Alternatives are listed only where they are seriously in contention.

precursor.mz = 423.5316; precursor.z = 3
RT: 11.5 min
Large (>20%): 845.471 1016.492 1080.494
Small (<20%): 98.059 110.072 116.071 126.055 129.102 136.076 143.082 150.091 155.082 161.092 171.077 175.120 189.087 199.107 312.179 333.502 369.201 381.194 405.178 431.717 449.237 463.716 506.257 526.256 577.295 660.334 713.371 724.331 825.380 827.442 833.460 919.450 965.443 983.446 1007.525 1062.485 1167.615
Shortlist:
1. STPGTTM(+15.99)AGHHR	0.99
Modifications: oxidation on M7 | Elemental formula: C50H81N19O18S | Theoretical neutral mass: 1267.5728 Da | Error: +0.2 ppm | Matched intensity: 49% | Backbone bonds with an ion: 10 of 11 | From protein: Forkhead box protein J3 (FOXJ3, Q9UPW0) | Taxon: Homo sapiens | Precursor neutral mass: 1267.573 Da | Order taken from the database: S1-T2
Peaks accounted for:
110.072	immonium H
155.082	internal PG
161.092	a2
171.077	b2-H2O
175.120	y1
189.087	b2
199.107	internal TP
312.179	y2
431.717	y8-CH4SO 2+
449.237	y3
463.716	y8 2+
506.257	y4
577.295	y5
660.334	y6-CH4SO
724.331	y6
825.380	y7
919.450	y9-CH4SO
965.443	y9-H2O
983.446	y9
1062.485	y10-H2O
1080.494	y10

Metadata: Species: Homo sapiens. No protease digestion was performed before the peptides were measured. Data acquired on orbitrap.